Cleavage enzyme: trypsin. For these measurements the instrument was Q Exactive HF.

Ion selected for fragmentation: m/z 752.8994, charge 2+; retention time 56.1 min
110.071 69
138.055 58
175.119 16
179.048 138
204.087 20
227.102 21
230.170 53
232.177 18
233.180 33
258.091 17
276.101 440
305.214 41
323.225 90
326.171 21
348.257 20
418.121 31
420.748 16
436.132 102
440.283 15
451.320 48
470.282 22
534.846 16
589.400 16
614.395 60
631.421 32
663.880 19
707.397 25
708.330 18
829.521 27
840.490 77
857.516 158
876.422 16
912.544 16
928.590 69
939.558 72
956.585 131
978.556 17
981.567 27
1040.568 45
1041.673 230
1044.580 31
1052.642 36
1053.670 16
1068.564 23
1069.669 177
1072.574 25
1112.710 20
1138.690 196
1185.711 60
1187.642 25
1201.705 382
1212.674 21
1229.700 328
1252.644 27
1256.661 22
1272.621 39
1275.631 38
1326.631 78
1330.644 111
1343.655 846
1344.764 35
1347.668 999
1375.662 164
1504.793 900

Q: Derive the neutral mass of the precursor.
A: Result 1503.784 Da; calc: (m/z − 1.00728) × 2.

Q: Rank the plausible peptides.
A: (tmtpro)-GLRPEVIC(cam)PC(cam)
P(correct): 99%

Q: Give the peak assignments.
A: [(179.048, "y(1)"), (258.091, "y(2)-H2O"), (276.101, "y(2)"), (305.214, "tag ion"), (326.171, "internal PEV"), (418.121, "y(3)-H2O"), (420.748, "b(5)-NH3++"), (436.132, "y(3)"), (470.282, "b(6)-NH3++"), (614.395, "b(3)-NH3"), (631.421, "b(3)"), (663.880, "b(9)++"), (829.521, "a(5)"), (840.490, "b(5)-NH3"), (857.516, "b(5)"), (928.590, "a(6)"), (939.558, "b(6)-NH3"), (956.585, "b(6)"), (1041.673, "a(7)"), (1052.642, "b(7)-NH3"), (1069.669, "b(7)"), (1201.705, "a(8)"), (1212.674, "b(8)-NH3"), (1229.700, "b(8)"), (1504.793, "precursor")]